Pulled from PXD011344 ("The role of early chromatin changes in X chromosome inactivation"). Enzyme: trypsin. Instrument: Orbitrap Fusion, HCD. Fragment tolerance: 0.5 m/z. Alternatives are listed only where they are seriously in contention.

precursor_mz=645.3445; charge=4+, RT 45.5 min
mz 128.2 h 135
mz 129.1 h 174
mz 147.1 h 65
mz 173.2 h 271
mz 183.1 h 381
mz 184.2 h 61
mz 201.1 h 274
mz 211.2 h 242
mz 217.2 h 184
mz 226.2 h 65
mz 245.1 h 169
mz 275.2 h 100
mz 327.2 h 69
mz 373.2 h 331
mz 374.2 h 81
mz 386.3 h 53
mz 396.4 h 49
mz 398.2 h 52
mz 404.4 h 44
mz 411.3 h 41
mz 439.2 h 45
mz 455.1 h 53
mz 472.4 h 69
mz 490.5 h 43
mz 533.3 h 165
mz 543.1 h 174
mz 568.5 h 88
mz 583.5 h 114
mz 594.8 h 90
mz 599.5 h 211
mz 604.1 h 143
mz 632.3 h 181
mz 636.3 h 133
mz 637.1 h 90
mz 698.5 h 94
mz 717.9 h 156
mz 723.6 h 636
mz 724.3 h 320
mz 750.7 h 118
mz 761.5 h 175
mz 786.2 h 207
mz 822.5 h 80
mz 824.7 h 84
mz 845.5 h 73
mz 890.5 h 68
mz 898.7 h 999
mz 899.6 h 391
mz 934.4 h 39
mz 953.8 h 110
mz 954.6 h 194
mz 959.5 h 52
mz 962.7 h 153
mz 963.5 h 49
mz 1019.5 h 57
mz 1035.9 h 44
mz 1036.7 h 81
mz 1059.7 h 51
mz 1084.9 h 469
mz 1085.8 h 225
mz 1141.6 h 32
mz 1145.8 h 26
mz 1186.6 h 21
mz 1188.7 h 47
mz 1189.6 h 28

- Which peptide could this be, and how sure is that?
  VTPLPFQPQASSHETLNVVEEKK
Reliability: high, 99%

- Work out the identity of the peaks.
  y1-H2O 129.1 | y1 147.1 | a2 173.2 | b2-H2O 183.1 | b2 201.1 | y2 275.2 | y3-H2O 386.3 | y3 404.4 | b4 411.3 | y4 533.3 | y10^2+ 594.8 | y16^3+ 599.5 | y5 632.3 | y19^3+ 723.6 | y13^2+ 750.7 | y20^3+ 761.5 | y14^2+ 786.2 | y7 845.5 | y16^2+ 898.7 | y17^2+ 962.7 | y9 1059.7 | y19^2+ 1084.9 | y10 1188.7